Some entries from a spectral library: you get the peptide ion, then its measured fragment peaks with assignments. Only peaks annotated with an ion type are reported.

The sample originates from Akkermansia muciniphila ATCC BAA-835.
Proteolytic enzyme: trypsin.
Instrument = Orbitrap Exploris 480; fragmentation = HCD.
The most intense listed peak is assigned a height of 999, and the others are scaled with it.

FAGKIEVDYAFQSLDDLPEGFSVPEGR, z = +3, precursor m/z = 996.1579
120.0807: 341 Imm-F
219.1114: 83 b2+
227.1037: 85 int. PE
232.1396: 113 y2+
431.1777: 93 int. SLDD
458.2351: 783 y4+
537.7664: 305 y10++
644.3344: 221 y6+
791.4063: 101 y7+
848.4261: 315 y8+
860.4453: 99 b8+
977.4731: 91 y9+
1023.5256: 121 b9+
1024.5239: 141 b9+ isotope
1074.5223: 999 y10+
1076.5447: 151 b10-H2O+
1094.5491: 241 b10+
1417.6573: 135 y13+
1617.7719: 91 y15+
Confidence in the match: 99%

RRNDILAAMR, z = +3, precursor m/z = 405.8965
104.0528: 77 Imm-M
112.0868: 53 Imm-R-NH3
175.1190: 219 y1+
263.1297: 60 b4-NH3++
271.6433: 999 b4++
328.1853: 54 b5++
377.1955: 81 y3+
400.2234: 70 parent-NH3+++
420.2467: 95 b7++
448.2335: 283 y4+
455.7647: 184 b8++
521.2822: 52 b9++
525.2528: 191 b4-NH3+
530.2928: 62 y9++
561.3176: 216 y5+
638.3374: 107 b5-NH3+
674.4020: 416 y6+
Confidence in the match: 99%

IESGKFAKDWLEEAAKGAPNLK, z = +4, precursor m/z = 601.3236
102.0549: 62 Imm-E
120.0806: 67 Imm-F
129.1021: 501 y1-H2O+
130.0863: 68 y1-NH3+
147.1126: 135 y1+
215.1390: 507 a2+
243.1339: 333 b2+
420.2242: 60 int. SGKF
435.2647: 82 y9++
471.2934: 157 y4+
499.7852: 79 y10++
564.3061: 101 y11++
596.8224: 57 parent-H2O++++
597.0728: 62 parent-NH3++++
599.3510: 388 y6+
620.8444: 200 y12++
691.7104: 106 y19+++
713.8865: 133 y13++
715.0380: 78 b20+++
720.7201: 999 y20+++
727.4461: 130 y7+
763.7346: 683 y21+++
771.4024: 144 y14++
798.4840: 100 y8+
835.4493: 88 y15++
869.5240: 77 y9+
870.9703: 121 y16++
944.5009: 152 y17++
998.5580: 71 y10+
1127.6030: 78 y11+
Confidence in the match: 99%

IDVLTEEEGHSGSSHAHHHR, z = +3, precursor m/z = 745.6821
110.0712: 67 Imm-H
175.1188: 156 y1+
201.1235: 72 a2+
229.1183: 330 b2+
312.1784: 100 y2+
328.1866: 465 b3+
449.2359: 126 y3+
556.7581: 70 y10++
586.2949: 114 y4+
625.2889: 70 y11++
636.6210: 79 y17+++
636.9520: 123 y17+++ isotope
653.7980: 217 y12++
657.3332: 65 y5+
669.6430: 95 y18+++
718.3151: 161 y13++
773.8379: 82 y14-H2O++
782.8424: 252 y14++
838.3556: 100 y15-H2O++
847.3633: 340 y15++
888.8820: 116 y16-H2O++
889.3792: 140 y16-NH3++
897.8887: 999 y16++
945.4227: 94 y17-H2O++
954.4295: 562 y17++
1003.9642: 219 y18++
1025.4874: 67 y9+
1061.4845: 225 y19++
1061.9777: 324 y19++ isotope
1112.5007: 82 y10+
Confidence in the match: 99%